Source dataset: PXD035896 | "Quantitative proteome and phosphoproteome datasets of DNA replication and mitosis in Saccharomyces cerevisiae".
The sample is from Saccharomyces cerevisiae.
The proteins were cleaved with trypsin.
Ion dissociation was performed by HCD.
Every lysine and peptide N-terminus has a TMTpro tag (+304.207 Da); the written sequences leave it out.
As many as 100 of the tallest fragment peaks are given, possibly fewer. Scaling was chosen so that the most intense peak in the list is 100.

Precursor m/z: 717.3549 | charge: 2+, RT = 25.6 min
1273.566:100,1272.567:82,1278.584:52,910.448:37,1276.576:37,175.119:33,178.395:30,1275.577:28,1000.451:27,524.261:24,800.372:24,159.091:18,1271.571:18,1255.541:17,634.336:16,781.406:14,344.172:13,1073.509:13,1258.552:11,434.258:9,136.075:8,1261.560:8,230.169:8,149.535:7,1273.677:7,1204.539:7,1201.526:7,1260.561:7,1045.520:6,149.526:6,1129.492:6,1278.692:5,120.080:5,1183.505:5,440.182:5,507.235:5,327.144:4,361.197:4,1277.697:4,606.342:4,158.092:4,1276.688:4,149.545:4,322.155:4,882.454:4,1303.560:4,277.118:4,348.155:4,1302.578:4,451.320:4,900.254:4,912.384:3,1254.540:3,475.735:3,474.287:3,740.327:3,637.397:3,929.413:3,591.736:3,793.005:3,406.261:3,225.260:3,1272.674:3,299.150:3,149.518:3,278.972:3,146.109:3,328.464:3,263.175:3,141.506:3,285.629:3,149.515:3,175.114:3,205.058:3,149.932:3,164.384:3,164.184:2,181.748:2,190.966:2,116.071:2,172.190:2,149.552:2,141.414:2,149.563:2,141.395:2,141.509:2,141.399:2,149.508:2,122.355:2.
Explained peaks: F immonium at 120.080, Y immonium at 136.075, y1-NH3 at 158.092, W immonium at 159.091, y1 at 175.119, y2-NH3 at 344.172, int(AEF) at 348.155, y2 at 361.197, a1 at 406.261, b1 at 434.258, int(FEY) at 440.182, y3-NH3 at 507.235, y3 at 524.261, a3 at 606.342, b3 at 634.336, b4 at 781.406, y5 at 800.372, a5 at 882.454, b5 at 910.448, y6-NH3 at 912.384, y6 at 929.413, y7 at 1000.451, a6 at 1045.520, b6 at 1073.509
Potential peptides:
- EAEFEYWR	secure, 99%
Monoisotopic mass: 1432.6948 Da; Explained intensity: 33%; Bonds covered: 7 of 7; Taxon: Saccharomyces cerevisiae; Order not fixed by the main ion series: none